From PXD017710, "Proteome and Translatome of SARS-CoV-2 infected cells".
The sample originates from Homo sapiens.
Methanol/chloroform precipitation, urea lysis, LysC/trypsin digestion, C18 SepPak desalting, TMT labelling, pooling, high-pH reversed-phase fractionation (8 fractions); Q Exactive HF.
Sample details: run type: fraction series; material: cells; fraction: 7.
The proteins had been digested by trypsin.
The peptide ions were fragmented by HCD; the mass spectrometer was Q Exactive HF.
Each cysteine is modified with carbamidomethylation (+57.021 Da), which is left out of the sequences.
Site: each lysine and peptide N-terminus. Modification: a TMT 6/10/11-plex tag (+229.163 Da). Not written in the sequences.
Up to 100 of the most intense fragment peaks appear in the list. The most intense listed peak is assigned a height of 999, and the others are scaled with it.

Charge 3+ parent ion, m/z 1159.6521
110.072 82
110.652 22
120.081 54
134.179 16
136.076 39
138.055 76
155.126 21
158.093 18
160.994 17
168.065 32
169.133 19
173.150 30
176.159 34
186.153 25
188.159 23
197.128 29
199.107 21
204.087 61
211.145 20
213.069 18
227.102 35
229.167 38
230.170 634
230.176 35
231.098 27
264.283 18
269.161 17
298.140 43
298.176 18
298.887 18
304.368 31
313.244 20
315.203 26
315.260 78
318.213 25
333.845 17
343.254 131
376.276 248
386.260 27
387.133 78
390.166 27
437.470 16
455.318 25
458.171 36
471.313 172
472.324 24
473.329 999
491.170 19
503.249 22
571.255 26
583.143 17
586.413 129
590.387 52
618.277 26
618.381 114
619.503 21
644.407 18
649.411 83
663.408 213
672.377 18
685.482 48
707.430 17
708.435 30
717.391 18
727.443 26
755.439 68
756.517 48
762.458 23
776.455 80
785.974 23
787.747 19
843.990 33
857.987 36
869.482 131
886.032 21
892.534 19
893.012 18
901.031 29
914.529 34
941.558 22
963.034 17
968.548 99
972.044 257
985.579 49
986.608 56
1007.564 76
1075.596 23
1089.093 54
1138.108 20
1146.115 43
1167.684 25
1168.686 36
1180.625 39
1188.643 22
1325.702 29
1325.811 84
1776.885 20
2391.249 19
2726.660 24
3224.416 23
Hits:
- IQFHNVKPEYLDAYNSLTEAVLPK: 99%
Modified residues: only the fixed ones
Chemical formula: C153[13C]12H257N34[15N]3O44
Calculated mass: 3475.9324 Da
Precursor error: +0.6 ppm
Matched intensity: 72%
Bonds covered: 20 of 23
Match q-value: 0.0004
Protein: Protein NipSnap homolog 1 (NIPSNAP1, Q9BPW8)
Protein positions: 74-97
Organism: Homo sapiens
Order not fixed by the main ion series: P8-E9, S16-L17, T18-E19
Peak labels:
y2 473.329
intact tag 230.170
b12^2 972.044
y1 376.276
b7^2 663.408
b2 471.313
b5 869.482
b1 343.254
y3 586.413
b3 618.381
b6 968.548
b7 1325.811
immonium H 110.072
b9^2 776.455
a1 315.260
b13^2 1007.564
b4 755.439
y7 986.608
immonium F 120.081
b14^2 1089.093
a3 590.387
y5 756.517
y4 685.482
b15^2 1146.115
immonium Y 136.076
b16-H2O^2 1180.625
b10^2 857.987
PE internal 227.102
b11^2 914.529
HNVK internal 708.435
PEY internal 390.166
TE internal 231.098
a4 727.443
PEYLD internal 618.277
y2-H2O 455.318
PEYL internal 503.249
PE-CO internal 199.107
LP internal 211.145
b12-H2O^2 963.034